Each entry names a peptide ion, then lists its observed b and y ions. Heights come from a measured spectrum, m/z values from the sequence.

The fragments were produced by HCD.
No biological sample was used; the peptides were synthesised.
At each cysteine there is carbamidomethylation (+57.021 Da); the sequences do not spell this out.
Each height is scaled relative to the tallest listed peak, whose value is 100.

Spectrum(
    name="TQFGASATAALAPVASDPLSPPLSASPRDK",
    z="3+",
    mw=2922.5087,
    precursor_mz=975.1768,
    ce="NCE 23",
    mz=[230.114,377.182,434.203,485.769,505.241,515.294,534.296,577.812,592.273,602.326,663.310,673.363,682.880,760.395,764.357,835.394,906.432,917.489,953.007,970.532,1009.549,1019.516,1045.068,1067.584,1080.587,1090.553,1131.110,1154.616,1166.629,1210.145,1245.664,1274.174,1331.695,1347.708,1357.711,1364.753,1479.780,1566.812,1637.849,1833.970,1905.008],
    intensity=[100,26,9,3,15,7,33,8,4,5,6,4,24,5,4,5,6,62,32,4,19,4,38,56,34,9,47,13,35,62,16,62,5,88,3,53,4,6,3,26,3],
    ann=["b2","b3","b4","y9++","b5","y4","y10++","y11++","b6","y5","b7","y6","y13++","y7","b8","b9","b10","y18++","y19++","y9","y20++","b11","y21++","y10","y22++","b12","y23++","y11","y24++","y25++","y26++","y27++","b28++","y28++","b15","y13","y14","y15","y16","y18","y19"]
)

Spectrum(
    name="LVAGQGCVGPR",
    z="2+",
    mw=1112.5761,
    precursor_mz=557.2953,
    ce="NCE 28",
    mz=[175.119,213.160,272.172,284.197,329.193,341.218,387.190,415.701,428.262,451.219,469.277,500.753,526.298,588.292,645.314,686.329,773.372,785.397,830.394,842.419,901.431,1000.499],
    intensity=[1,39,3,7,12,1,4,3,4,16,2,6,1,4,29,1,10,1,34,1,100,3],
    ann=["y1","b2","y2","b3","y3","b4","y7++","y8++","y4","y9++","b5","y10++","b6","y5","y6","b7","y7","b8","y8","b9","y9","y10"]
)

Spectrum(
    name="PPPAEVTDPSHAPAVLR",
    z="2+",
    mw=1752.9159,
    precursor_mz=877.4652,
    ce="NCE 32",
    mz=[175.119,195.113,288.203,363.203,387.271,458.309,474.275,492.245,531.788,555.361,582.312,591.314,600.288,626.398,631.846,684.333,696.367,731.886,733.867,763.457,780.412,790.409,807.388,828.939,850.489,947.542,1062.569,1128.532,1163.617,1199.569,1262.685,1391.728,1462.765,1559.818,1579.812,1656.870],
    intensity=[5,7,1,4,1,1,2,6,1,9,1,3,1,5,1,1,2,3,1,2,24,1,19,100,2,75,6,1,11,2,6,3,3,18,1,1],
    ann=["y1","b2","y2","b4","y3","y4","y9++","b5","y10++","y5","y11++","b6","b12++","y6","y12++","b14++","y13++","y14++","b15++","y7","y15++","b16++","b8","y16++","y8","y9","y10","b11","y11","b12","y12","y13","y14","y15","b16","y16"]
)

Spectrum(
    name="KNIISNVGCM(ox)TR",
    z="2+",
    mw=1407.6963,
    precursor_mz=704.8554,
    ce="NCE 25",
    mz=[175.119,243.145,356.229,469.313,527.244,556.345,640.254,739.323,769.457,853.365,940.398,1053.482,1166.566,1280.609],
    intensity=[15,13,33,35,8,9,44,17,16,18,100,48,31,28],
    ann=["y1","b2","b3","b4","y9++","b5","y5","y6","b7","y7","y8","y9","y10","y11"]
)

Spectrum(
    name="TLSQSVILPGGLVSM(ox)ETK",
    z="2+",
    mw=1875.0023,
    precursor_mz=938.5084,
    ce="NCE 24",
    mz=[147.113,215.139,302.171,430.230,517.262,611.271,616.330,710.339,729.414,831.443,842.498,880.444,937.466,1034.519,1147.603,1260.687,1359.755,1446.787],
    intensity=[5,6,2,4,6,6,13,2,14,1,8,2,4,100,28,25,4,6],
    ann=["y1","b2","b3","b4","b5","y5","b6","y6","b7","y16++","b8","y8","y9","y10","y11","y12","y13","y14"]
)

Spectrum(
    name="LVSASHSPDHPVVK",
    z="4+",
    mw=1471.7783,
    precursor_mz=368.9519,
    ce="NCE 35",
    mz=[147.113,173.128,213.160,221.655,246.181,290.184,339.182,345.250,368.193,391.872,396.224,420.883,439.740,442.302,551.786,579.361,587.304,630.820,694.388,791.441,878.473],
    intensity=[77,6,21,64,83,8,13,24,11,5,15,19,27,100,12,21,8,17,9,31,28],
    ann=["y1","y3++","b2","y4++","y2","y5++","y9+++","y3","y10+++","y11+++","y7++","y12+++","y8++","y4","y10++","y5","y11++","y12++","y6","y7","y8"]
)

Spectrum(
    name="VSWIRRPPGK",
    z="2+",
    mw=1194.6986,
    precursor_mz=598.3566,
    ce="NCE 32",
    mz=[147.113,187.108,301.187,373.187,398.240,399.740,496.793,505.306,525.304,548.822,554.341,642.372,798.473,992.579],
    intensity=[44,18,11,12,100,8,58,10,68,10,31,16,33,25],
    ann=["y1","b2","y3","b3","y4","b6++","b8++","y8++","b9++","y9++","y5","b5","b6","b8"]
)

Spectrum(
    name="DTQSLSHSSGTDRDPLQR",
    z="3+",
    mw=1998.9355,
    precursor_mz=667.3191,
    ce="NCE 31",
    mz=[175.119,217.082,345.140,392.725,432.173,450.238,513.314,545.257,572.789,616.305,632.289,684.834,728.350,744.321,784.892,828.408,856.380,892.438],
    intensity=[23,25,9,14,19,4,78,4,7,29,10,47,99,22,46,100,6,34],
    ann=["y1","b2","b3","y6++","b4","y7++","y4","b5","y10++","y11++","b6","y12++","y13++","b14++","y14++","y15++","b8","y16++"]
)

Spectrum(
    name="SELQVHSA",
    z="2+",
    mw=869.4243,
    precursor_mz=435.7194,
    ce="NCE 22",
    mz=[177.087,217.082,271.140,314.146,327.682,330.166,347.680,391.196,392.203,413.214,458.225,541.273,557.293,654.357,694.352,781.384,783.400],
    intensity=[3,75,1,13,18,11,1,8,2,17,5,32,2,100,3,3,2],
    ann=["y2","b2","y5++","y3","y6++","b3","b6++","b7++","y7++","y4","b4","y5","b5","y6","b6","b7","y7"]
)

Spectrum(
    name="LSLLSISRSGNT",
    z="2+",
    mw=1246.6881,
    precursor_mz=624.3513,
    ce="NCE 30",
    mz=[120.066,201.123,234.108,314.207,367.693,378.162,427.292,467.751,514.324,524.293,534.263,564.822,621.295,627.408,734.379,821.411,870.541,934.495,957.573,1014.594,1047.579,1128.637,1134.611],
    intensity=[3,26,1,27,1,2,5,1,3,1,8,1,35,1,27,100,4,37,1,2,9,1,8],
    ann=["y1","b2","y2","b3","y7++","y4","b4","y9++","b5","y10++","y5","b11++","y6","b6","y7","y8","b8","y9","b9","b10","y10","b11","y11"]
)